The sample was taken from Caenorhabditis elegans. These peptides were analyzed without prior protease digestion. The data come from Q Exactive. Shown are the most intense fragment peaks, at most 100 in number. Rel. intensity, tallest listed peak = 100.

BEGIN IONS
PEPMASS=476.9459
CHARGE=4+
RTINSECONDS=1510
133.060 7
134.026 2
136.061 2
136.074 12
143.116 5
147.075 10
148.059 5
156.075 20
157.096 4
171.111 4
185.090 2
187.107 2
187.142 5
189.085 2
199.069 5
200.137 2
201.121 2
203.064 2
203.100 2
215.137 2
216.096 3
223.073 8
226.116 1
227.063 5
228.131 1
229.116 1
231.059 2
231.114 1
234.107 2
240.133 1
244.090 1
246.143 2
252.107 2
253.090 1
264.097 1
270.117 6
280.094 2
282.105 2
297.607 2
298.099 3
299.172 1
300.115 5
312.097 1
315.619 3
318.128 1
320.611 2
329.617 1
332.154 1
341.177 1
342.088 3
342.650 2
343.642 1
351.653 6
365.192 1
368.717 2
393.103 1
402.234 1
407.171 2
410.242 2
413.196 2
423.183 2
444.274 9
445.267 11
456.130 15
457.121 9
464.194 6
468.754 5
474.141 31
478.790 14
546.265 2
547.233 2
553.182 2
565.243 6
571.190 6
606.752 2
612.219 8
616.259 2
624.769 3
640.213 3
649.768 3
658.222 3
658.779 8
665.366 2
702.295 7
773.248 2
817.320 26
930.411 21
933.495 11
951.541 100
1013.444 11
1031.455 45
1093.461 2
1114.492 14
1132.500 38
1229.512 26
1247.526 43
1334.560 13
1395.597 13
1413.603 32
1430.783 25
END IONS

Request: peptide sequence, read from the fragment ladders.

Precursor: m/z 476.9459; charge: 4+; neutral mass: 1903.754 Da.

y ions, from the C-terminus, starting at water plus a proton (19.018):
y1 156.075: +137.057 = H
y2 270.117: +114.042 = N
y3 407.171: +137.054 = H
y4 464.194: +57.023 = G
y5 565.243: +101.049 = T
y6 702.295: +137.052 = H
y7 817.320: +115.025 = D
y8 930.411: +113.091 = L/I
y9 1031.455: +101.044 = T
y10 1132.500: +101.045 = T
y11 1247.526: +115.026 = D
y12 1334.560: +87.034 = S
Gap between the last y ion and the whole peptide (MH+): 570.20 = an unresolved gap

b ions read from the N-terminal end; the starting point is a proton (1.007):
b2 244.090: +243.083 = a gap, perhaps D + Q, or E + N, or G + W
b4 474.141: +230.051 = tentatively D + D
b5 571.190: +97.049 = P
b6 658.222: +87.032 = S
b7 773.248: +115.026 = D

Sequence with mass gaps: <243.083><230.051>PSDTTLDHTGHNH. Leu and Ile weigh the same, so both are written L.

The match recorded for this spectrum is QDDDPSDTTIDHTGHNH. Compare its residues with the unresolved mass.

243.083: QD, 243.086 by calculation
230.051: DD, 230.054 by calculation
The whole peptide comes to 1903.757 Da, against 1903.754 measured.

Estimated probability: 99%
Marked peaks: y9 (1031.455) | y11 (1247.526) | y10 (1132.500) | y13-H2O (1413.603) | b4 (474.141) | y7 (817.320) | y11-H2O (1229.512) | y8 (930.411) | y1 (156.075) | b4-H2O (456.130) | y10-H2O (1114.492) | y12 (1334.560) | y9-H2O (1013.444) | y12-H2O++ (658.779) | y6 (702.295) | y4 (464.194) | y6++ (351.653) | b5 (571.190) | y2 (270.117) | y5 (565.243) | int. DPS (300.115) | int. TI-CO (187.142) | b2-NH3 (227.063) | int. PS-CO (157.096) | b3-NH3 (342.088) | b6 (658.222) | b6-H2O (640.213) | a2 (216.096) | int. ID-CO (201.121) | b5-H2O (553.182) | b7 (773.248) | int. DPS-H2O (282.105) | int. DD (231.059) | int. SD (203.064) | y3 (407.171) | y5-H2O (547.233) | y5+++ (189.085) | int. TI (215.137) | int. PS (185.090) | int. TT (203.100) | y6-H2O++ (342.650) | y2-H2O (252.107) | b2 (244.090) | y2-NH3 (253.090) | int. ID (229.116) | int. DTT (318.128)